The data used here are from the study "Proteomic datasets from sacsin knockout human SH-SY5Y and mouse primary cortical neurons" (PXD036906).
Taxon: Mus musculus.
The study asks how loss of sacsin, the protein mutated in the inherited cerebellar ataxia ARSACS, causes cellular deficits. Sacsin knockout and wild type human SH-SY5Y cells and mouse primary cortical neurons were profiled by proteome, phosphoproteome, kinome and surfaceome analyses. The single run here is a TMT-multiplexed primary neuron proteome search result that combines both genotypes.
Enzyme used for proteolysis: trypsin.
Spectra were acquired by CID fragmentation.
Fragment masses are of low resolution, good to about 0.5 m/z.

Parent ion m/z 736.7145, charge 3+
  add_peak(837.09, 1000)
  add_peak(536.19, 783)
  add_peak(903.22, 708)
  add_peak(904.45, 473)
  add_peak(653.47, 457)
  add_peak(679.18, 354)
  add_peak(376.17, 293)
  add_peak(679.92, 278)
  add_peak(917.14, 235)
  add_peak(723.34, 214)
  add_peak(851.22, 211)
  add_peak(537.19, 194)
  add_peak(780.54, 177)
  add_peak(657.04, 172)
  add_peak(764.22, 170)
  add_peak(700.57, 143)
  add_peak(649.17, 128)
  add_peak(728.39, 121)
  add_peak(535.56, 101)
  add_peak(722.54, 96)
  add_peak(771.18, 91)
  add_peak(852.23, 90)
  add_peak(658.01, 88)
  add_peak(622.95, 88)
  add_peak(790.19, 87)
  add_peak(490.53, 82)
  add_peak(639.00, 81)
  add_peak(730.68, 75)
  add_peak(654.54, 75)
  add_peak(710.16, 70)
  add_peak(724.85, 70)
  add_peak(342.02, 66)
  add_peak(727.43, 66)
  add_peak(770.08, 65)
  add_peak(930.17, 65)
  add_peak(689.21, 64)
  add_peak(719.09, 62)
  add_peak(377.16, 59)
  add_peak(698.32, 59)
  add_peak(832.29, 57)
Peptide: (+229.16)-C(+57.02)ADLTLPEDISDLC(+57.02)K(+229.16)
Confidence in the match: very strong, 99%
Chemical formula: C88[13C]8H160N20[15N]2O32S2
Matched intensity: 70%
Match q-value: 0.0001
Protein: TBC domain-containing protein kinase-like protein (Tbck, Q8BM85)
Position in protein: 296-310
Organism: Mus musculus
Neutral mass: 2207.122 Da
Peak annotations: b13^2 (837.09), y2 (536.19), b6 (903.22), y9^2 (653.47), b10^2 (679.18), y1 (376.17), b14^2 (917.14), y5 (851.22), y2 isotope (537.19), b12^2 (780.54), y4 (764.22), y3 (649.17), b11^2 (722.54), b12-18^2 (771.18), y5 isotope (852.23), b9^2 (622.95), b5 (790.19), precursor-18^3 (730.68), y10^2 (710.16), b4 (689.21), y1 isotope (377.16)